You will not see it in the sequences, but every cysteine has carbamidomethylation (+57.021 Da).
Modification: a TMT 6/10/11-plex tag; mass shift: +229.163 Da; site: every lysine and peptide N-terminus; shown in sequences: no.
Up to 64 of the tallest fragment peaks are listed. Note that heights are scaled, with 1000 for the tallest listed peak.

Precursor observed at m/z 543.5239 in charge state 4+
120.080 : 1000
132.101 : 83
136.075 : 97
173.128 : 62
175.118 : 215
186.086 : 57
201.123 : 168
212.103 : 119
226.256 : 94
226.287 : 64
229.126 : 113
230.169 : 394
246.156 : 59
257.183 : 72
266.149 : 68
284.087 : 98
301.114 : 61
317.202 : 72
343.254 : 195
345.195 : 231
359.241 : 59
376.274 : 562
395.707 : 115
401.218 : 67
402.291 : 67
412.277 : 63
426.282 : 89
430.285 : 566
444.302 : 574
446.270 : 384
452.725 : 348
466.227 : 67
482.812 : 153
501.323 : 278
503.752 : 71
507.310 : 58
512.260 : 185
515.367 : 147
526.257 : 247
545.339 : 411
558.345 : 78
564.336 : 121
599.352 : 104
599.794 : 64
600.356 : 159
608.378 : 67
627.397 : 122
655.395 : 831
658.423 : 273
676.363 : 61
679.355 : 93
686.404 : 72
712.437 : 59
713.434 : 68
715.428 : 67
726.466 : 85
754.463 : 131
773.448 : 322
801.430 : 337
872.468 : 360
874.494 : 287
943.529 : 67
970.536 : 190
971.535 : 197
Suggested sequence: DPPHNNFFFFDGMK
How sure: almost certain, 99%
Modifications: only the fixed ones
Chemical formula: C97[13C]8H145N21[15N]2O25S
Mass error: -2.2 ppm
Matched intensity: 28%
Backbone bonds with an ion: 10 of 13
Observed mass: 2170.066 Da
Order not shown by the fragments: P2-H4
Peak assignments: y1 376.27 | y2 507.31 | y3 564.34 | y4 679.36 | b1 345.20 | b4 676.36 | b5++ 395.71 | b6++ 452.73 | b7++ 526.26 | b8++ 599.79 | a1 317.20 | imm. F 120.08 | intact tag 230.17

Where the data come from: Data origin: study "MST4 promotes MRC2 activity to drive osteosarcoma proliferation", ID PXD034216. In terms of species, the sample is from Homo sapiens. Sample details: strain: SaOS-2; material: osteosarcoma cells; tmt mix: MST4 overexpression and empty vector control, three replicates each. The digestion used trypsin. Which instrument and fragmentation? Orbitrap Fusion and HCD.